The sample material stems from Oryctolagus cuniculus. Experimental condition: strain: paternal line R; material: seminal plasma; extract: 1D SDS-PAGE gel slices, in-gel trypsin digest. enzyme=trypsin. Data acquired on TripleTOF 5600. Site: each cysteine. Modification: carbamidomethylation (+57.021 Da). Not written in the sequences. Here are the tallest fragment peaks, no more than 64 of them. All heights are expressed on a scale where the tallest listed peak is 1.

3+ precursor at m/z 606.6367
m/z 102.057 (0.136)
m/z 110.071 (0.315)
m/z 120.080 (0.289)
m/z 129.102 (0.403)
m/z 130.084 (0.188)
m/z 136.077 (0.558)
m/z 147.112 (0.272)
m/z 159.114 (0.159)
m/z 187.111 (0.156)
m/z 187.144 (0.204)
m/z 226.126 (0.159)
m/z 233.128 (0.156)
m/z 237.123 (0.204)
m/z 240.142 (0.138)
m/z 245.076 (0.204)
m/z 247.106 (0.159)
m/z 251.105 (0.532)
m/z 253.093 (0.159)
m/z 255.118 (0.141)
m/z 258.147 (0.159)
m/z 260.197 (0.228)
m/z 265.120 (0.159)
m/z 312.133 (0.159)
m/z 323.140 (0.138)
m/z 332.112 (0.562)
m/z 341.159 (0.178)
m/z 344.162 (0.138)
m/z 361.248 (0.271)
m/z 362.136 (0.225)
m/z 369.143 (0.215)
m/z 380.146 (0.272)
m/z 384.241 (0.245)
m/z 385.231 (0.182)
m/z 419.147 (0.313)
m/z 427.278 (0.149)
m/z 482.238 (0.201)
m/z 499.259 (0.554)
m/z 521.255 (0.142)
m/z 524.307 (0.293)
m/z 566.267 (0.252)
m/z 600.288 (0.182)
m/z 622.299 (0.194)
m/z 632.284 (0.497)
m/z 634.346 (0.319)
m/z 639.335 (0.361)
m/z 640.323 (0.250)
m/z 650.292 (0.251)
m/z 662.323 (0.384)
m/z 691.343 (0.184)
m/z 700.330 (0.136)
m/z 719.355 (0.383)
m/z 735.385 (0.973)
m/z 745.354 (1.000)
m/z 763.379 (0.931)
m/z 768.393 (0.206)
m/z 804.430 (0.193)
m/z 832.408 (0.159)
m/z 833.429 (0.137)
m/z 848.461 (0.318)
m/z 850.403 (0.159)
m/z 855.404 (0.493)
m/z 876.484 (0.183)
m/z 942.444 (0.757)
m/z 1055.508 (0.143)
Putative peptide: LGGRDYTLSSEDYTLK, probability 99%
PTMs: none
Precursor error: +2.2 ppm
Bonds covered: 12 of 15
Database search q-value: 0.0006
From protein: Cathepsin D (A5HC45)
Location: 239-254
Residues the ladder does not order: L1-R4
Annotation: 129.10 -> y1-H2O; 130.08 -> y1-NH3; 136.08 -> imm(Y); 147.11 -> y1; 260.20 -> y2; 361.25 -> y3; 362.14 -> int. DYT-H2O; 380.15 -> int. DYT; 384.24 -> b4; 482.24 -> b5-NH3; 499.26 -> b5; 524.31 -> y4; 622.30 -> y5-NH3; 639.34 -> y5; 662.32 -> b6; 745.35 -> b7-H2O; 763.38 -> b7; 768.39 -> y6; 855.40 -> y7; 942.44 -> y8; 1055.51 -> y9